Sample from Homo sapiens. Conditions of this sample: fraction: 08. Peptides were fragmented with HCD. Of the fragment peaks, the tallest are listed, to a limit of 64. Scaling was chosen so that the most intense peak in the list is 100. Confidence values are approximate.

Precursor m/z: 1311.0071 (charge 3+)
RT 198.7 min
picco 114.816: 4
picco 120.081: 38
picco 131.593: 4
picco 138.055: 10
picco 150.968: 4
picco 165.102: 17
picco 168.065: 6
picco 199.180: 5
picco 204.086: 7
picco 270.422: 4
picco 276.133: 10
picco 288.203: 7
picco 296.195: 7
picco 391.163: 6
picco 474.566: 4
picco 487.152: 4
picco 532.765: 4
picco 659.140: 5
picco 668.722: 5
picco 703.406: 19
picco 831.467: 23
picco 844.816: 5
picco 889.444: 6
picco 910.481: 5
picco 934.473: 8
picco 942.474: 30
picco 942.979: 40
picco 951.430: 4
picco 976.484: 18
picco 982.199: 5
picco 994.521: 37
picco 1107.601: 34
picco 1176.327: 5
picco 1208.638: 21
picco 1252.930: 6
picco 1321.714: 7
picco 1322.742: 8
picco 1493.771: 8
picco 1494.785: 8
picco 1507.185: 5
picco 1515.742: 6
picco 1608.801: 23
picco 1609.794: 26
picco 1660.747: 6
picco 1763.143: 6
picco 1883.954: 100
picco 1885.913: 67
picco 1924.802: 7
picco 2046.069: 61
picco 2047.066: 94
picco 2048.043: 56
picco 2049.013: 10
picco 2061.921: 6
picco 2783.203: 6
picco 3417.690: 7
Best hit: TWQEGSLKASC(cam)LYGQLPKFQDGDLTLYQSNTILR
Confidence: 0.60
Other candidates: none close
Peak annotations: 120.081 is imm(F), 276.133 is int(FQ), 288.203 is y2, 703.406 is y6, 831.467 is y7, 942.474 is y16^2+, 942.979 is y16^2+ iso1, 994.521 is y8, 1107.601 is y9, 1208.638 is y10, 1493.771 is y13, 1494.785 is y13 iso1, 1608.801 is y14, 1609.794 is y14 iso1, 1883.954 is y16, 2048.043 is b18